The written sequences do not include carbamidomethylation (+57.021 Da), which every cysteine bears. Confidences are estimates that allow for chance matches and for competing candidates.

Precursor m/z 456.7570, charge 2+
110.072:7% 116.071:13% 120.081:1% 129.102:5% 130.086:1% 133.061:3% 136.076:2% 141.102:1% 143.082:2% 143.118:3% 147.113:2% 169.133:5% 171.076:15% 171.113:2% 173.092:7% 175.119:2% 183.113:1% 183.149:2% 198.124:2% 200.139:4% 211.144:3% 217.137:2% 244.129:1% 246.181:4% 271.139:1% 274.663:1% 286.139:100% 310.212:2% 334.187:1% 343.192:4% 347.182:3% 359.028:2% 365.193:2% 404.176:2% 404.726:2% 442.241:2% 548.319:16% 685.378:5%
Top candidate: NIHPIYR, highly likely, 90%
PTMs: none | Formula: C42H65N13O10 | Calculated monoisotopic mass: 911.4977 Da | Cleavages seen: 3 of 6 | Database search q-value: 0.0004 | Protein match: KRR1 small subunit processome component (A0A0F7SJ20) | Protein positions: 212-218 | Organism: Phaffia rhodozyma | Observed mass: 911.499 Da | Order not shown by the fragments: N1-I2, P4-Y6
Marked peaks: 110.072 is H immonium, 136.076 is Y immonium, 175.119 is y(1), 200.139 is a(2), 274.663 is y(4)(2+), 343.192 is y(5)(2+), 347.182 is b(3)-H2O, 365.193 is b(3), 548.319 is y(4), 685.378 is y(5)

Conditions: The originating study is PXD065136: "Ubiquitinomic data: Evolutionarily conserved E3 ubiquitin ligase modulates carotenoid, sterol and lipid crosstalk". Origin (species): Phaffia rhodozyma. Experimental condition: strain: CBS 6938; material: cells; time: 12 h culture; extract: K-ε-GG ubiquitin remnant peptide enrichment. For digestion, trypsin was used. The peptide ions were fragmented by HCD; the mass spectrometer was Q Exactive HF-X.